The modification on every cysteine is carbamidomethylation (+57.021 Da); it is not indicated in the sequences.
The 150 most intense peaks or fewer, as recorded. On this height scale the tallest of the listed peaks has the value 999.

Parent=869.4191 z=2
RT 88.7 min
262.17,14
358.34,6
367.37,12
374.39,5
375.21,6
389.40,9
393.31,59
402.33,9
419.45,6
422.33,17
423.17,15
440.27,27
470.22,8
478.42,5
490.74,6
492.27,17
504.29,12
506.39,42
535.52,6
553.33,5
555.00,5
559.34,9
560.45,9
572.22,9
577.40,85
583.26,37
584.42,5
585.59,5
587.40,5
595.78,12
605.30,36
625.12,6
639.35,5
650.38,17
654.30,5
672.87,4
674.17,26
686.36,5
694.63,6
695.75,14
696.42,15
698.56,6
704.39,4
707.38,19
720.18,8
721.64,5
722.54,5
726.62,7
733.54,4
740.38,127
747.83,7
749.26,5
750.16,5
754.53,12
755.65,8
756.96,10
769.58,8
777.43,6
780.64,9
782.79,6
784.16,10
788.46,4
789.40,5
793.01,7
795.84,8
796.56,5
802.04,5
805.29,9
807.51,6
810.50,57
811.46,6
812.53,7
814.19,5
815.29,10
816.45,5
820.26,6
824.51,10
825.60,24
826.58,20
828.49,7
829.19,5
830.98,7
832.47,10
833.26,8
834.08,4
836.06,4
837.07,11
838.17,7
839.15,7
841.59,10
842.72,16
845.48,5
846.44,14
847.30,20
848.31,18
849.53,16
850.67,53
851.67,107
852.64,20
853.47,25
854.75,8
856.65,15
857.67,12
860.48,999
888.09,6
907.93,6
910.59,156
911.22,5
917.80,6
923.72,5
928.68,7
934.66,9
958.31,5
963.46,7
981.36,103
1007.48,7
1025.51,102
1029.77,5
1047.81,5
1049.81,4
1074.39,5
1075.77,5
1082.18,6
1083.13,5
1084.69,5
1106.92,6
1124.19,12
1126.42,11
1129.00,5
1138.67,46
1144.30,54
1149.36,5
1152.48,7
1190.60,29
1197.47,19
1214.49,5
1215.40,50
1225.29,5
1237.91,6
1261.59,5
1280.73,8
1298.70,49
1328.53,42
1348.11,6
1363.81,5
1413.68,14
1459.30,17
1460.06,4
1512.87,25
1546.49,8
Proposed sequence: QPVDCLDGLYALMSR (near certain)
PTMs: only the fixed ones
Precursor mass error: +0.6 ppm
Intensity explained: 57%
Bonds covered: 10 of 14
Order not fixed by the main ion series: Q1-P2, V3-D4, M13-R15
Assignments:
* 860.48 = precursor-H2O++
* 910.59 = y8
* 740.38 = y6
* 981.36 = b9-NH3
* 1025.51 = y9
* 577.40 = y5
* 393.31 = y3
* 810.50 = b7-H2O
* 1298.70 = y11
* 1138.67 = y10
* 506.39 = y4
* 583.26 = b5-NH3
* 440.27 = b4
* 853.47 = y7
* 1512.87 = y13
* 811.46 = b7-H2O iso1
* 584.42 = b5-NH3 iso1

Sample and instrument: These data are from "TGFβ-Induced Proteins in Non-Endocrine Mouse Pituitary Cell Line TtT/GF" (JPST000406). Biological source: Mus musculus. Conditions of this sample: strain: TtT/GF; material: cultured cells; silac mix: vehicle (light) and SB431542 TGFβ receptor I inhibitor (heavy); fraction: fraction 3. Protein cleavage by trypsin. Note that the instrument was LTQ Orbitrap. Low-resolution MS/MS; allow 0.5 m/z on fragment masses.